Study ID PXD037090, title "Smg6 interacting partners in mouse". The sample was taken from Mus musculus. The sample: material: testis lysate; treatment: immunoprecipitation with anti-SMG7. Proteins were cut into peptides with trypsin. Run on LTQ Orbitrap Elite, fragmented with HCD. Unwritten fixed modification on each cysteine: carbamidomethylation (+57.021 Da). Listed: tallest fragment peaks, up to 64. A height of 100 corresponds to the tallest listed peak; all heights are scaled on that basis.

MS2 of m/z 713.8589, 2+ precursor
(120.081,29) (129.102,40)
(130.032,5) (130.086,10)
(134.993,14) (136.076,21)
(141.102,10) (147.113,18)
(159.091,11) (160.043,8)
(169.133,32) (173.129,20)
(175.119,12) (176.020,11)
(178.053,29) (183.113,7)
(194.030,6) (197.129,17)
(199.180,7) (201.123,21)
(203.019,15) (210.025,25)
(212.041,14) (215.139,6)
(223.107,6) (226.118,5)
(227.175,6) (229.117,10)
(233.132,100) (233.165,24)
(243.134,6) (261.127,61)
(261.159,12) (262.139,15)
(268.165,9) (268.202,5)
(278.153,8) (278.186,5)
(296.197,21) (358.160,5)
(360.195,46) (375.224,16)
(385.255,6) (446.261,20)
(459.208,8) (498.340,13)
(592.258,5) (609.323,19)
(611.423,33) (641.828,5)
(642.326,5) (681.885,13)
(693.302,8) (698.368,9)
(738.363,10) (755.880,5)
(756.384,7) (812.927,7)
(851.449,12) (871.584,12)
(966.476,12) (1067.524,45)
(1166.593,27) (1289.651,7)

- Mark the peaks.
  147.113 [y1 +K], 262.139 [y2 +D], 375.224 [y3 +L], 446.261 [y4 +A], 609.323 [y5 +Y], 738.363 [y6 +E], 851.449 [y7 +L], 966.476 [y8 +D], 1067.524 [y9 +T], 1166.593 [y10 +V], 261.127 [b2 +M[Oxidation]L], 360.195 [b3 +V], 129.102 [y1-H2O], 130.086 [y1-NH3], 197.129 [b2-CH4SO], 296.197 [b3-CH4SO], 233.132 [a2], 173.129 [VT-CO internal], 183.113 [VT-H2O internal], 201.123 [VT internal], 215.139 [LE-CO internal], 229.117 [DL internal], 243.134 [LE internal], 358.160 [DLE internal], 459.208 [TDLE internal], 136.076 [immonium Y]

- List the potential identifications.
  M[Oxidation]LVTDLEYALDK [0.99]

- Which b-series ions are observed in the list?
  b2 and b3.

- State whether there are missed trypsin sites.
  The peptide contains none.